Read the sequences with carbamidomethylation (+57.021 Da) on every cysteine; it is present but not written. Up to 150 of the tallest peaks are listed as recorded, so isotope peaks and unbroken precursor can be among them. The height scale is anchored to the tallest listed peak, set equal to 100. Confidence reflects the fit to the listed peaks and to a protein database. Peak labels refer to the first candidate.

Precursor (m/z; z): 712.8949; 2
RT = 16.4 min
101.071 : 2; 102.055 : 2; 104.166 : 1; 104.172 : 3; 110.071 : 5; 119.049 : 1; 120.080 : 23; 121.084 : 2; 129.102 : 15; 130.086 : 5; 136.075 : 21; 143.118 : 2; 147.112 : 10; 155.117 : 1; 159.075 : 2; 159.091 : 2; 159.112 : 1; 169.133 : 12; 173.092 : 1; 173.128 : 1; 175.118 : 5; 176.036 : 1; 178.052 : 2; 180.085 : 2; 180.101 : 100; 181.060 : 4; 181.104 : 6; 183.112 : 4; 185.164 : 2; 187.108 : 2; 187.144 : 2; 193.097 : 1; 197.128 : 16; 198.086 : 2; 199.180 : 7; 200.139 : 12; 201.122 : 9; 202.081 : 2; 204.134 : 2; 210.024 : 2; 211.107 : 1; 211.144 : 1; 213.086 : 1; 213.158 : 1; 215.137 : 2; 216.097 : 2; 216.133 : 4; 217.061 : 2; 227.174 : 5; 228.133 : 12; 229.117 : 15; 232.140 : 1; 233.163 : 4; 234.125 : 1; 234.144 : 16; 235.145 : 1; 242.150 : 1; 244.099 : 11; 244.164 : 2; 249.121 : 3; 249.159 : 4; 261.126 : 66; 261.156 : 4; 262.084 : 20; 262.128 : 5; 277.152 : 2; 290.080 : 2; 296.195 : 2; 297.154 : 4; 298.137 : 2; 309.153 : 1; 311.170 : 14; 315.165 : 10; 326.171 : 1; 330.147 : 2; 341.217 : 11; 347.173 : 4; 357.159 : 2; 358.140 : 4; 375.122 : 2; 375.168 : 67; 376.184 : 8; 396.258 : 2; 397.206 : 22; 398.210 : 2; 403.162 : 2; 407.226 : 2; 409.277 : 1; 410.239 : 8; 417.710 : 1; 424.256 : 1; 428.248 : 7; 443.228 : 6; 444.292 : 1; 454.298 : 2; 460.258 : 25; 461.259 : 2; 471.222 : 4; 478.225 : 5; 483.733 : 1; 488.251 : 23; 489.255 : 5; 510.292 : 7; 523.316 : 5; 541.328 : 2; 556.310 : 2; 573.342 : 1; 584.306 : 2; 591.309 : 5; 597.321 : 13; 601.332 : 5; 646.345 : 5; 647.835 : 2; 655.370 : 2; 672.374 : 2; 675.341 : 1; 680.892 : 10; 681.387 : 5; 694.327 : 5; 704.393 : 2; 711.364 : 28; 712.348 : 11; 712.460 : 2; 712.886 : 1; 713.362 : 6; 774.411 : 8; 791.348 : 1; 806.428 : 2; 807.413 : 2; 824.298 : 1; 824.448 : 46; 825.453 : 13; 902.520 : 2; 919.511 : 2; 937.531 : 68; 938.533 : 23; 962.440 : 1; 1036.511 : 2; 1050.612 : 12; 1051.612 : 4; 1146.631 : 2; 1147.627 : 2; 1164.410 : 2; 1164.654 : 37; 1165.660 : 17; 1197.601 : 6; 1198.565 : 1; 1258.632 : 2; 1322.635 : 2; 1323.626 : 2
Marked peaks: 129.102 [y_1-H2O] | 130.086 [y_1-NH3] | 136.075 [imm. Y] | 147.112 [y_1] | 173.128 [int(SL-CO)] | 183.112 [int(SL-H2O)] | 197.128 [b_2-CH4SO] | 199.180 [int(II-CO)] | 200.139 [int(NI-CO)] | 201.122 [int(SL)] | 202.081 [int(NS)] | 216.133 [y_2-H2O] | 227.174 [int(II)] | 228.133 [int(NI)] | 234.144 [y_2] | 235.145 [y_2 isotope] | 249.159 [int(LY-CO)] | 261.126 [b_2] | 262.084 [int(M(+15.99)N)] | 262.128 [b_2 isotope] | 277.152 [int(LY)] | 297.154 [int(INS-H2O)] | 311.170 [b_3-CH4SO] | 315.165 [int(INS)] | 341.217 [int(NII)] | 347.173 [a_3] | 357.159 [b_3-H2O] | 358.140 [b_3-NH3] | 375.168 [b_3] | 397.206 [y_3] | 398.210 [y_3 isotope] | 424.256 [b_4-CH4SO] | 428.248 [int(IINS)] | 454.298 [int(NIII)] | 460.258 [a_4] | 461.259 [a_4 isotope] | 471.222 [b_4-NH3] | 478.225 [int(NSLY)] | 488.251 [b_4] | 489.255 [b_4 isotope] | 510.292 [y_4] | 573.342 [a_5] | 584.306 [b_5-NH3] | 597.321 [y_5] | 601.332 [b_5] | 647.835 [y_11-NH3(2+)] | 680.892 [precursor-CH4SO(2+)] | 681.387 [precursor-CH4SO(2+) isotope] | 712.886 [precursor(2+)] | 824.448 [y_7] | 825.453 [y_7 isotope] | 937.531 [y_8] | 938.533 [y_8 isotope] | 1050.612 [y_9] | 1051.612 [y_9 isotope] | 1147.627 [y_10-NH3] | 1164.654 [y_10] | 1165.660 [y_10 isotope]
Proposed sequence: LM(+15.99)NIIINSLYSK, probability 99%
Monoisotopic mass: 1423.7745 Da
Intensity explained: 64%
Backbone bonds with an ion: 9 of 11
Taxon: Dictyostelium discoideum
Residues whose order the peaks leave open: L1-M2, I6-N7

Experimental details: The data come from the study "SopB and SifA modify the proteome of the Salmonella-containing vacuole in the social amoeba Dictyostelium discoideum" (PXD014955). Organisms in this study: Dictyostelium discoideum and Salmonella enterica subsp. enterica serovar Typhimurium str. 14028S. Experimental condition: fraction: gel slice 3. Peptides were generated by digestion with trypsin. The mass spectrometer used was Q Exactive, with HCD as the fragmentation method.